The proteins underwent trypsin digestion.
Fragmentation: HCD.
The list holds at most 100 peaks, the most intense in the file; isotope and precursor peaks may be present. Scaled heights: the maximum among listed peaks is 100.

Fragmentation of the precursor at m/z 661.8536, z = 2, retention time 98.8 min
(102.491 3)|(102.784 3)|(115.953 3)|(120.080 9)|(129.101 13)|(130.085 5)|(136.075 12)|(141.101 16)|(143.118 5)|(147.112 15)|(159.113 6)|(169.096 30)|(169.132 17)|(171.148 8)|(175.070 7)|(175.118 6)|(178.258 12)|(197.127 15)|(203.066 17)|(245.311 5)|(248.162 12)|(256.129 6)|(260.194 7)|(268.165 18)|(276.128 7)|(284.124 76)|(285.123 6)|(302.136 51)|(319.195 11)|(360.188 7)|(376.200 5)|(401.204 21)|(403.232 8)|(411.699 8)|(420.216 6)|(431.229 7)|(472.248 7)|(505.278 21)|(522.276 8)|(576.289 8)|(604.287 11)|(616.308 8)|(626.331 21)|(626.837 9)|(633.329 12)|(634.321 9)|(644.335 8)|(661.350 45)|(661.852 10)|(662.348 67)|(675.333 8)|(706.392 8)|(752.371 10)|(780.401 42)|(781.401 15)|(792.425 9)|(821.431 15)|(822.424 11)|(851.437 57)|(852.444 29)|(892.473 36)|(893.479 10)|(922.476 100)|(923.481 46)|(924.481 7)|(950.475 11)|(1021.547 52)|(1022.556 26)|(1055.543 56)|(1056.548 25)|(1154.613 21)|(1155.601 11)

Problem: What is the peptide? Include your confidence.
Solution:
1. APVYADAIDFIK, 0.99

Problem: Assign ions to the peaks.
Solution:
| m/z | ion |
|---|---|
| 1055.543 | y9 |
| 892.473 | y8 |
| 169.096 | b2 |
| 1056.548 | y9 isotope |
| 626.331 | y11++ |
| 1154.613 | y10 |
| 268.165 | b3 |
| 141.101 | a2 |
| 821.431 | y7 |
| 147.112 | y1 |
| 129.101 | y1-H2O |
| 136.075 | immonium Y |
| 661.852 | precursor++ |
| 893.479 | y8 isotope |
| 626.837 | y11++ isotope |
| 120.080 | immonium F |
| 403.232 | a4 |
| 431.229 | b4 |
| 260.194 | y2 |
| 360.188 | int(PVY) |
| 130.085 | y1-NH3 |

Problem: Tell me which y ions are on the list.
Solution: y1, y2, y7, y8, y9, y10 and y11.

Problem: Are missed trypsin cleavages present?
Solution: The peptide contains none.

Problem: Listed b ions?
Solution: b2, b3 and b4.